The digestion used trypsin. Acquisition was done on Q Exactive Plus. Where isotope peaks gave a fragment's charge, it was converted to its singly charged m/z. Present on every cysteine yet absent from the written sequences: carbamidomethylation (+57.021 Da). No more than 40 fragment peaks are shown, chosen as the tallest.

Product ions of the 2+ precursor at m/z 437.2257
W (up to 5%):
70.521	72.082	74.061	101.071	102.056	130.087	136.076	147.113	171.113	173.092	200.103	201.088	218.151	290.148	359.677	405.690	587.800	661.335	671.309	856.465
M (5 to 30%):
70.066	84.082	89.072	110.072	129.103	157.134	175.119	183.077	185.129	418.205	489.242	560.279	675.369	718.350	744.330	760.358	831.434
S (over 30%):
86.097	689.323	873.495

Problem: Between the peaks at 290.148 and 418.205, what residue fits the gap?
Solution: Peak-to-peak difference 128.057; matches glutamine (Q), residue mass 128.059.

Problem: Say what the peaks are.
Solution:
175.119	y1 +R
290.148	y2 +D
418.205	y3 +Q
489.242	y4 +A
560.279	y5 +A
689.323	y6 +E
760.358	y7 +A
185.129	b2 +LA
671.309	y6-H2O
157.134	a2
173.092	internal AE-CO
183.077	internal AE-H2O
200.103	internal AQ
201.088	internal AE
86.097	Imm-L/I
101.071	Imm-Q
102.056	Imm-E

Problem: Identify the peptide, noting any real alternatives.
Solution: LAEAAQDR
Chance of being right: 99%

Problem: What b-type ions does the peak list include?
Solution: b2.

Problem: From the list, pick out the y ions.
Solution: y1, y2, y3, y4, y5, y6 and y7.